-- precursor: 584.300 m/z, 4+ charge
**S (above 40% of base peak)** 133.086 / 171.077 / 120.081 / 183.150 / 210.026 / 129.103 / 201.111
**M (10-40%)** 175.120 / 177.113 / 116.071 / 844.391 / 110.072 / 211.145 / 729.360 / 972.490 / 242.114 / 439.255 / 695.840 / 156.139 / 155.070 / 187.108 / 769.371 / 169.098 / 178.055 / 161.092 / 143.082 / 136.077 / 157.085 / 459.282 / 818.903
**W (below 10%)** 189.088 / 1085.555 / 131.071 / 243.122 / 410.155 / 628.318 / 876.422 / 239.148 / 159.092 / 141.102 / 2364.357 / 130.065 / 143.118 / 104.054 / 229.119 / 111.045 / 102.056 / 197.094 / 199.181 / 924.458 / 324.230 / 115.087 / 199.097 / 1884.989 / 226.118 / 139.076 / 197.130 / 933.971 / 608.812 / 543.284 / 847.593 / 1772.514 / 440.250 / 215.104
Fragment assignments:
* 104.054 = imm. M
* 110.072 = imm. H
* 120.081 = imm. F
* 161.092 = a2
* 171.077 = b2-H2O
* 175.120 = y1
* 189.088 = b2
* 242.114 = b3-H2O
* 324.230 = int PLL
* 439.255 = int PLLD
* 543.284 = y9^2
* 608.812 = y10^2
* 628.318 = y5
* 695.840 = y12^2
* 729.360 = y6
* 769.371 = y13^2
* 818.903 = y14^2
* 844.391 = y7
* 876.422 = y15^2
* 924.458 = y16-NH3^2
* 972.490 = y8
* 1085.555 = y9
Interpretation: STAPLLDVFSSMLKDTTSQHR (almost certain)
Mods: none | Molecular formula: C100H164N28O34S | Bonds covered: 12 of 20 | Protein: Death-inducer obliterator 1 (DIDO1, Q9BTC0) | Protein positions: 825-845 | Precursor neutral mass: 2333.171 Da

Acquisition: Organism of origin: Homo sapiens. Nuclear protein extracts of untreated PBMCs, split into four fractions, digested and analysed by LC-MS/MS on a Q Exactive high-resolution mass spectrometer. Sample details: material: peripheral blood mononuclear cells; treatment: untreated control; extract: nuclear proteins; method: Q Exactive LC-MS/MS. The proteins had been digested by trypsin. Method used for fragmentation: HCD.